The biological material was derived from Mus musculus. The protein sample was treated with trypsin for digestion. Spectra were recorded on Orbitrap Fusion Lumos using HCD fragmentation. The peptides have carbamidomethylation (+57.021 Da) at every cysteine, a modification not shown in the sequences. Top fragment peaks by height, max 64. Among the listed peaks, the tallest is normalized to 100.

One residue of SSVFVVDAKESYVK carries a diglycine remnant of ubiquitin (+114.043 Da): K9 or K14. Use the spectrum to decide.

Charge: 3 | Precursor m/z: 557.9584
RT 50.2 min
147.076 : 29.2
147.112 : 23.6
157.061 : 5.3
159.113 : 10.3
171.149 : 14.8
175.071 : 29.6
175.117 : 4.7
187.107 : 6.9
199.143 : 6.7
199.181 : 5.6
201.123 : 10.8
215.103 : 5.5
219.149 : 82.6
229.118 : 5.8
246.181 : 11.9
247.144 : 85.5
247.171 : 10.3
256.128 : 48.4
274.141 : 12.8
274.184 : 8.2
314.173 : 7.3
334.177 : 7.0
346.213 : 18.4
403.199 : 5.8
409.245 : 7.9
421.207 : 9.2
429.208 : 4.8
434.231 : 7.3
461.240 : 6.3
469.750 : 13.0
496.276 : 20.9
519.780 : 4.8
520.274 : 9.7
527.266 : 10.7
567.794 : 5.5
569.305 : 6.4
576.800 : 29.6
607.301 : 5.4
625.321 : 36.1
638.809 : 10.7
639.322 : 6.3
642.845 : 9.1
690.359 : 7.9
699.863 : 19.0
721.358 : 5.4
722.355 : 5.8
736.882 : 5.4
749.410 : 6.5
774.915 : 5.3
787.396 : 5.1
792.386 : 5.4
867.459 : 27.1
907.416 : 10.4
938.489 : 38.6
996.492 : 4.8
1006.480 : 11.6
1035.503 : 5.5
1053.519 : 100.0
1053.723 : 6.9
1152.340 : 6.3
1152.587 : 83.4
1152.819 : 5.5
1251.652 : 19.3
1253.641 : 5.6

Fits K9, not K14: y1 at 147.112, y4 at 496.276 and y5 at 625.321. Modified at K9: SSVFVVDAK[GG]ESYVK.

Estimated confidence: secure, 99%
Identified fragments:
147.112	y1
246.181	y2
409.245	y3
496.276	y4
625.321	y5
867.459	y6
434.231	y6++
938.489	y7
469.750	y7++
1053.519	y8
527.266	y8++
1152.587	y9
576.800	y9++
1251.652	y10
699.863	y11++
749.410	y12++
175.071	b2
274.141	b3
421.207	b4
520.274	b5
607.301	y5-H2O
461.240	y7-NH3++
1035.503	y8-H2O
567.794	y9-H2O++
157.061	b2-H2O
256.128	b3-H2O
403.199	b4-H2O
787.396	b8-H2O
147.076	a2
159.113	internal-SV-CO
171.149	internal-VV-CO
187.107	internal-SV
199.143	internal-VV
215.103	internal-VD
219.149	internal-VF-CO
247.144	internal-VF
314.173	internal-VVD
334.177	internal-SVF
346.213	internal-VFV
429.208	internal-DAK[GG]